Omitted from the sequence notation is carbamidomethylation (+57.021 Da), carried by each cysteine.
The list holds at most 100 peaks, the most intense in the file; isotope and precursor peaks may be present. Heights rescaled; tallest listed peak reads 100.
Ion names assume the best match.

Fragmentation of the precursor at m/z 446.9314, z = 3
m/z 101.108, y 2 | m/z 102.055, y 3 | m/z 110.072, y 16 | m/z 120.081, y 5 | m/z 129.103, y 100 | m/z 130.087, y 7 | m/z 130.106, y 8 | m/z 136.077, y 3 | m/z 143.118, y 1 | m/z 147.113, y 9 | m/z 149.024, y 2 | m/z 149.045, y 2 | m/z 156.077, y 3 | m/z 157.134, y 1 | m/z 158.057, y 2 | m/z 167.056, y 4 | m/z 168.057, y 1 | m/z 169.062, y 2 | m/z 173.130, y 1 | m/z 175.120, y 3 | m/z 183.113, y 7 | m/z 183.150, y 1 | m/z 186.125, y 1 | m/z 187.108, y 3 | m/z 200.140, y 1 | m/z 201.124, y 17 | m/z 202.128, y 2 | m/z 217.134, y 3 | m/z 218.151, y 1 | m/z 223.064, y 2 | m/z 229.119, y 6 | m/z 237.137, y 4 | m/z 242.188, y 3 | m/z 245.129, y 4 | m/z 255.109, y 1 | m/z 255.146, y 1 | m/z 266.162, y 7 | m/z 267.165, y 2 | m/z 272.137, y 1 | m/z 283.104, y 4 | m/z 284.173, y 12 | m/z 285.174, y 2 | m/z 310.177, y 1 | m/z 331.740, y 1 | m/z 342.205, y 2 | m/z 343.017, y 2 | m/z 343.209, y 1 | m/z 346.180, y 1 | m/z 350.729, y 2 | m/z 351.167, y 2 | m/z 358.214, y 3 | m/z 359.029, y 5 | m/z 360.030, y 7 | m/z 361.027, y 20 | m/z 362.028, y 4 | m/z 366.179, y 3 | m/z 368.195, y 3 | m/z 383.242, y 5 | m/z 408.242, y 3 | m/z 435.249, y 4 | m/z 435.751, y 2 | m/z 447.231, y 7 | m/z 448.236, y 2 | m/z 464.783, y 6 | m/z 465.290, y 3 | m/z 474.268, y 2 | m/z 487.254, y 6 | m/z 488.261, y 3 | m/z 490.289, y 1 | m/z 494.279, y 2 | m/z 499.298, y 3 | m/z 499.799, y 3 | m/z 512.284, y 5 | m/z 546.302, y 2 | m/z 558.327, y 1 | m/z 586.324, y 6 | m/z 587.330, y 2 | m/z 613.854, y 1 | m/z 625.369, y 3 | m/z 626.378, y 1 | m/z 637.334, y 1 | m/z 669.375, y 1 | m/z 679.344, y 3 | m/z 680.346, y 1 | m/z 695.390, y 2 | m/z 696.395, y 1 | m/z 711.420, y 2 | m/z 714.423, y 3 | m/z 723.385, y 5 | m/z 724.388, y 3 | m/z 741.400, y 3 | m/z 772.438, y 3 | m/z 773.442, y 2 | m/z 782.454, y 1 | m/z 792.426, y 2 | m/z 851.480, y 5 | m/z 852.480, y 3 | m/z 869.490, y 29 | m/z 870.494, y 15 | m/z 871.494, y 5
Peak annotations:
129.103 → y1-H2O+
869.490 → y7+
201.124 → a2+
110.072 → immonium H
870.494 → y7+ M+1
284.173 → y2+
147.113 → y1+
130.106 → y1-H2O+ M+1
266.162 → y2-H2O+
130.087 → y1-NH3+
229.119 → b2+
487.254 → internal-PFLE
586.324 → internal-PFLEV
383.242 → y3+
851.480 → y7-H2O+
871.494 → y7+ M+2
723.385 → internal-PFLEVH
120.081 → immonium F
512.284 → y4+
435.249 → y7++
499.298 → y8++
724.388 → internal-PFLEVH M+1
102.055 → immonium E
358.214 → internal-PFL
852.480 → y7-H2O+ M+1
625.369 → y5+
714.423 → b6+
488.261 → internal-PFLE M+1
772.438 → y6+
499.799 → y8++ M+1
366.179 → internal-EVH
435.751 → y7++ M+1
202.128 → a2+ M+1
101.108 → immonium K
587.330 → internal-PFLEV M+1
494.279 → y4-H2O+
285.174 → y2+ M+1
342.205 → b3+
267.165 → y2-H2O+ M+1
773.442 → y6+ M+1
490.289 → y8-H2O++
626.378 → y5+ M+1
Plausible peptides:
#1 IDIKPFLEVHK (confidence 99%)
Molecular formula: C64H103N15O16
Calculated monoisotopic mass: 1337.7707 Da
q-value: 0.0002
Precursor neutral mass: 1337.772 Da
Stretches of unproven order: I1-D2

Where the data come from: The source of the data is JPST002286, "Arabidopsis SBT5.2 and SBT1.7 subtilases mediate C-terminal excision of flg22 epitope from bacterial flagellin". The study sought Arabidopsis apoplastic proteases that cleave bacterial flagellin at the C-terminus of the flg22 epitope. Proteins secreted into submerged culture medium were separated by native two-dimensional electrophoresis, active gel pieces were found with a fluorescence-quenching substrate and identified by in-gel digestion proteomics. Flagellin digests made with medium from wild-type and subtilase mutant plants were compared, and the leaf apoplast proteome was compared with the submerged culture medium proteome. Experimental condition: organism: Arabidopsis thaliana; strain: Columbia; material: submerged culture medium; genotype: wild type; medium: B5 liquid medium with 1% sucrose; extract: Lys-C/trypsin digest. Digestion enzyme: trypsin. MS instrument: Q Exactive | fragmentation: HCD.